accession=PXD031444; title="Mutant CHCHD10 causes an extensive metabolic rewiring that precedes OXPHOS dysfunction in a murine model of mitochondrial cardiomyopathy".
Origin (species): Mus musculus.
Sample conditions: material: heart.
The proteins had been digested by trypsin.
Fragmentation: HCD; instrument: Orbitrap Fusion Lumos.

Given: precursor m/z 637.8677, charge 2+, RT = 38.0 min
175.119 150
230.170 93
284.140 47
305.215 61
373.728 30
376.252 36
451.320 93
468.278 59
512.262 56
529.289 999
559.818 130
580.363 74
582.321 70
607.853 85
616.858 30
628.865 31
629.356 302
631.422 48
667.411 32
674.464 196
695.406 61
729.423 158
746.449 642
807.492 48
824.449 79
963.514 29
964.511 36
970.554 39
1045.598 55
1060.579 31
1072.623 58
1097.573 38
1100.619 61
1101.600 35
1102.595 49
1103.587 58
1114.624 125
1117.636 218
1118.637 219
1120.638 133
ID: [TMTpro]-GLRDPWAR [0.90]
PTMs: a TMTpro tag on the N-terminus; Share of listed intensity explained: 55%; Bonds covered: 3 of 7; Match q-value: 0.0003
Explained peaks:
m/z 175.119: y1
m/z 529.289: y4
m/z 631.422: b3
m/z 746.449: b4
m/z 373.728: b4++
m/z 1100.619: b7
m/z 512.262: y4-NH3
m/z 729.423: b4-NH3
m/z 1072.623: a7
m/z 628.865: prec-H2O++
m/z 629.356: prec-NH3++
m/z 284.140: internal-PW
m/z 305.215: whole tag